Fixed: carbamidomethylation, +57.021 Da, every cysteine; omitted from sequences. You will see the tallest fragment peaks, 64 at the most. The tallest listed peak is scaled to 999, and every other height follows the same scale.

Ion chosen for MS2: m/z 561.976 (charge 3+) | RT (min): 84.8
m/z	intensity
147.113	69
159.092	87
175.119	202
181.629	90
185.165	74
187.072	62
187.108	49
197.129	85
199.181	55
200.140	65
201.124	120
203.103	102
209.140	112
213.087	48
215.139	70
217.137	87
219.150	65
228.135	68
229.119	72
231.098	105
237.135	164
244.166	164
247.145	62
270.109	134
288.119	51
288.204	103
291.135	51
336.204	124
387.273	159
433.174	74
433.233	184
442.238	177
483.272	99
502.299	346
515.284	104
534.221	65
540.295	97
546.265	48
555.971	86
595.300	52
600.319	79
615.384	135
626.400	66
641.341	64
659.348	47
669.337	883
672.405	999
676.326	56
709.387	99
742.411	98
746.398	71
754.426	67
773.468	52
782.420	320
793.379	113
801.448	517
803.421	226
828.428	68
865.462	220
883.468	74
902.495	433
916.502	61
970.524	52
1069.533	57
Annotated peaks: 175.119 = y1 +R; 288.204 = y2 +L; 387.273 = y3 +V; 502.299 = y4 +D; 615.384 = y5 +L; 672.405 = y6 +G; 801.448 = y7 +E; 902.495 = y8 +T; 237.135 = b2 +HV; 336.204 = b3 +V; 483.272 = b4 +F; 540.295 = b5 +G; 669.337 = b6 +E; 782.420 = b7 +I; 883.468 = b8 +T; 442.238 = b8++; 1069.533 = b10 +EG; 865.462 = b8-H2O; 433.233 = b8-H2O++; 746.398 = b14-H2O++; 209.140 = a2; 641.341 = a6; 754.426 = a7; 555.971 = prec-H2O+++; 187.072 = GE internal; 197.129 = IT-H2O internal; 201.124 = LD-CO internal; 203.103 = TE-CO internal; 213.087 = TE-H2O internal; 215.139 = IT internal; 219.150 = VF-CO internal; 229.119 = LD internal; 231.098 = TE internal; 247.145 = VF internal; 270.109 = TEG-H2O internal; 288.119 = TEG internal
Matches: {"HVVFGEITEGLDVLR": 0.99}
PTMs: none; Calculated mass: 1682.8992 Da; Bond coverage: 13 of 14; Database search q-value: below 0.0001; From protein: Peptidyl-prolyl cis-trans isomerase E (Ppie, G3HN81); Location: 262-276; Precursor neutral mass: 1682.906 Da; Order not shown by the fragments: H1-V2

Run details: Organism(s): Cricetulus griseus. Sample details: strain: CHO-K1GS (non-antibody producing); material: cell pellet; medium: CD FortiCHO with 4 mM L-glutamine; treatment: cycloheximide before harvest; dose: 100 µg/ml for 5 min; time: 96 h (exponential phase). Protease for the digest: trypsin. Measured on Orbitrap Eclipse (HCD).